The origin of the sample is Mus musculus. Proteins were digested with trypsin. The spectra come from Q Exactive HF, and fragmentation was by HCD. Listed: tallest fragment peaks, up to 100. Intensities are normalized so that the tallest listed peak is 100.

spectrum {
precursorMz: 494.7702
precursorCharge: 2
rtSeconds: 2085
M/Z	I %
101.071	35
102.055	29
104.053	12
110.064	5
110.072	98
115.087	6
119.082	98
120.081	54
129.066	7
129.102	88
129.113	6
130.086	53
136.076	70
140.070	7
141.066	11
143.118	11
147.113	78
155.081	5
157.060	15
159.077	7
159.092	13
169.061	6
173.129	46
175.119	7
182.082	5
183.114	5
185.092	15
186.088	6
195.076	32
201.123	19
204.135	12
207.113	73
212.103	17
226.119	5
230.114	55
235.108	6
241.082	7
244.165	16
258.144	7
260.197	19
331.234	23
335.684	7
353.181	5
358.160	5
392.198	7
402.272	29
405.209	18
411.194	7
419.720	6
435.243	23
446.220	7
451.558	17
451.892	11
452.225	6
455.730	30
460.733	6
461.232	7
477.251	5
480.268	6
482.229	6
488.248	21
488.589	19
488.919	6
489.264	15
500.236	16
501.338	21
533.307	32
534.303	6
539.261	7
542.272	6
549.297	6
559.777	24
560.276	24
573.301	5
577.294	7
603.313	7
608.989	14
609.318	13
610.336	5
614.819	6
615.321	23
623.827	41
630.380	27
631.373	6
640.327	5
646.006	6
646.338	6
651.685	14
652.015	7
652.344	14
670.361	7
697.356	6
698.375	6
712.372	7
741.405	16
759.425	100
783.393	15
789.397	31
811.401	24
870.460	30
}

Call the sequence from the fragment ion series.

The precursor ion at m/z 494.7702 carries charge 2+, so its neutral mass is 987.526 Da.

The y series is read from the C-terminus and starts from water plus a proton (19.018):
y1 147.113: +128.095 = K
y2 260.197: +113.084 = L/I
y3 331.234: +71.037 = A
y4 402.272: +71.038 = A
y5 501.338: +99.066 = V
y6 630.380: +129.042 = E
y7 759.425: +129.045 = E
Whole peptide (MH+) minus the last y ion: 229.11 = a gap that may be Q + T (this step gives no order)

Combined: [229.11]EEVAALK. These steps give only the mass of each gap. Leu and Ile weigh the same, so both are written L.

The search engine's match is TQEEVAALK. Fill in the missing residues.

- TQ: calculated 229.106, observed 229.11
Calculated mass 987.524 Da; observed 987.526 Da.

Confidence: 99%
Fragment annotation: y1 = 147.113, y2 = 260.197, y3 = 331.234, y4 = 402.272, y5 = 501.338, y6 = 630.380, y7 = 759.425, b2 = 230.114, y1-H2O = 129.102, y1-NH3 = 130.086, y8-NH3 = 870.460, y8-H2O(2+) = 435.243, b2-H2O = 212.103, internal-EEV = 358.160, Q immonium = 101.071, E immonium = 102.055